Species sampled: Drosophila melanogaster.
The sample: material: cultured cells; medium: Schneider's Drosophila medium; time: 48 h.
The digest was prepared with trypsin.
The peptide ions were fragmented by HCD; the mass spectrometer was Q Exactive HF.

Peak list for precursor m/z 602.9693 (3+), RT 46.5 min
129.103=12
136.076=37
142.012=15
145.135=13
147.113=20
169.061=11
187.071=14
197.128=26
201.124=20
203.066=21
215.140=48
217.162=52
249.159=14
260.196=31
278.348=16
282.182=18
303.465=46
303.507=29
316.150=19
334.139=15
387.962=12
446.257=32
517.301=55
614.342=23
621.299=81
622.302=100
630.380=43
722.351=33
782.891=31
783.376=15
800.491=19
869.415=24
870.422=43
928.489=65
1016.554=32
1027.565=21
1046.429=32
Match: ELTYM[Oxidation]HSEGILAGELK - almost certain
Molecular formula: C79H127N19O27S | Precursor mass error: -0.5 ppm | Share of listed intensity explained: 34% | Bond coverage: 8 of 15 | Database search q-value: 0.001 | Measured neutral mass: 1805.886 Da | Order taken from the database: E1-L2, T3-H6, S7-E8, G9-I10, G13-E14
Peak labels:
* 147.113 = y(1)
* 260.196 = y(2)
* 446.257 = y(4)
* 517.301 = y(5)
* 630.380 = y(6)
* 800.491 = y(8)
* 1016.554 = y(10)
* 782.891 = y(14)^2
* 129.103 = y(1)-H2O
* 1046.429 = b(9)-H2O
* 215.140 = a(2)
* 136.076 = immonium Y
Probable co-eluting peptide: EGFFTPEYGR/2 at m/z 601.78, with b(2) 187.071, b(3) 334.139, y(5) 621.299, y(6) 722.351, y(7) 869.415